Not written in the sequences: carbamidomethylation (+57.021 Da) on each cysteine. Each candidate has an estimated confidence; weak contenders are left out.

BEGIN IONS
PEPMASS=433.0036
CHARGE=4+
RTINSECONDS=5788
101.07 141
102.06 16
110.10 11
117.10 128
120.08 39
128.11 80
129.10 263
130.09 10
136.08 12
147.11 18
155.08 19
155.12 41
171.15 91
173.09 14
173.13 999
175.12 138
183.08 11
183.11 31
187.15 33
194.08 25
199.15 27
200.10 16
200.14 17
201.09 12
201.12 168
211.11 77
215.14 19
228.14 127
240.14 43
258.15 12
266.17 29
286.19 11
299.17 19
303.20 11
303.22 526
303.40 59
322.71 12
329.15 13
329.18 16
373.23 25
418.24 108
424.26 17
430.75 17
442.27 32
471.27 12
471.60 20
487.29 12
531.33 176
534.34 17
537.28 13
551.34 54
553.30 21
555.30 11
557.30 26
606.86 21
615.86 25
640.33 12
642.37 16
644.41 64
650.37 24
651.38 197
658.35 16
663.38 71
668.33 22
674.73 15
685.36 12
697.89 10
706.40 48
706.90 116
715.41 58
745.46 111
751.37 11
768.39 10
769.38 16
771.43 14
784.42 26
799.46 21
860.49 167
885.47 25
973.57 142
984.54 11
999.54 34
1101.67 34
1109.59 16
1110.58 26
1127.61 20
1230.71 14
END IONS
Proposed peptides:
  TVVQAEKLDTLLDKR - 99%
Monoisotopic mass: 1727.9781 Da
Fragment assignments:
imm Q 101.07
imm E 102.06
internal-VV-CO 171.15
internal-AE-CO 173.09
a2 173.13
y1 175.12
internal-AE-H2O 183.08
b2-H2O 183.11
internal-TL-CO 187.15
internal-VV 199.15
internal-QA 200.10
internal-VQ-CO 200.14
internal-AE 201.09
b2 201.12
internal-TL 215.14
internal-VQ 228.14
internal-EK-H2O 240.14
internal-EK 258.15
y4^2 266.17
y2-NH3 286.19
internal-VQA 299.17
y2 303.22
y5^2 322.71
internal-QAE 329.15
internal-AEK 329.18
y6^2 373.23
y3 418.24
y7^2 430.75
internal-AEKL 442.27
y8^2 487.29
y4 531.33
y9^2 551.34
y10-H2O^2 606.86
y10^2 615.86
y11-H2O^2 642.37
y5 644.41
y11^2 651.38
y12-H2O^2 706.40
y12-NH3^2 706.90
y12^2 715.41
y6 745.46
y7 860.49
y8 973.57
b9 984.54
y9 1101.67
y10 1230.71

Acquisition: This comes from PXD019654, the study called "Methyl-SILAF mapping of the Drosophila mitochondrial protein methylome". Sample origin: Drosophila melanogaster. Digestion enzyme: trypsin. Acquired with HCD fragmentation.